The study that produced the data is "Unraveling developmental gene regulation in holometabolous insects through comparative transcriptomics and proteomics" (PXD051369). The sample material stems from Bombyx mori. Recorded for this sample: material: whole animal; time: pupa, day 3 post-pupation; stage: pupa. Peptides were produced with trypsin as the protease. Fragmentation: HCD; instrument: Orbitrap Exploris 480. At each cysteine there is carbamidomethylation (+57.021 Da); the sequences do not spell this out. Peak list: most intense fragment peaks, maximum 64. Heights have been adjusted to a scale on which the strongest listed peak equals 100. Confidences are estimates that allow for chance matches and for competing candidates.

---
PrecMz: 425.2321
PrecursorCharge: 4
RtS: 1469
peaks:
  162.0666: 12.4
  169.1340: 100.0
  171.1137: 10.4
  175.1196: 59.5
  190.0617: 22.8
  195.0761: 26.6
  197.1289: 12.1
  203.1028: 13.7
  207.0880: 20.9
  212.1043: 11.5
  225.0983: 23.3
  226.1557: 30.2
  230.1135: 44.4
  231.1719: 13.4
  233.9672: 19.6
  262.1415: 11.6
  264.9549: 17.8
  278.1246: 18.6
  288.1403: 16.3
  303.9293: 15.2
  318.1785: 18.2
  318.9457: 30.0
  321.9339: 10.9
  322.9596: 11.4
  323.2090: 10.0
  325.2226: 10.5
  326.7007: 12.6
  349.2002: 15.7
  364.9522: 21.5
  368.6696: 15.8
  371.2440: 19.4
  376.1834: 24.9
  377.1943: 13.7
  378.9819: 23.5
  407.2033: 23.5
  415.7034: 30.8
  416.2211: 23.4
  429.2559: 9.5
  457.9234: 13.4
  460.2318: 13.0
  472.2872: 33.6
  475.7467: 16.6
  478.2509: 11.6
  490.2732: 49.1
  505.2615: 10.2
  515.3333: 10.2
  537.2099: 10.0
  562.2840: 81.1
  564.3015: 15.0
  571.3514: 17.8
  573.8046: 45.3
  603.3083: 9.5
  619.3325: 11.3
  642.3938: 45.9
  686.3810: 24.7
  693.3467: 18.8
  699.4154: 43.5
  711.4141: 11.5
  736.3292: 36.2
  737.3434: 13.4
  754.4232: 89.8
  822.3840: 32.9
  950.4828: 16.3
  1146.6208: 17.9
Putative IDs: {"TQPPKPVKEESSSGVK": "very likely"}
Molecular formula: C73H124N20O26
Precursor error: -0.2 ppm
Explained intensity: 21%
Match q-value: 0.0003
Precursor neutral mass: 1696.899 Da
Explained peaks:
y14³⁺	490.2732
y11²⁺	573.8046
b2	230.1135
y8	822.3840
y13²⁺	686.3810
y7	693.3467
y11	1146.6208
y9²⁺	475.7467
y9	950.4828
y6	564.3015
y13³⁺	457.9234
b2-H2O	212.1043
int KPV	325.2226
int PPK	323.2090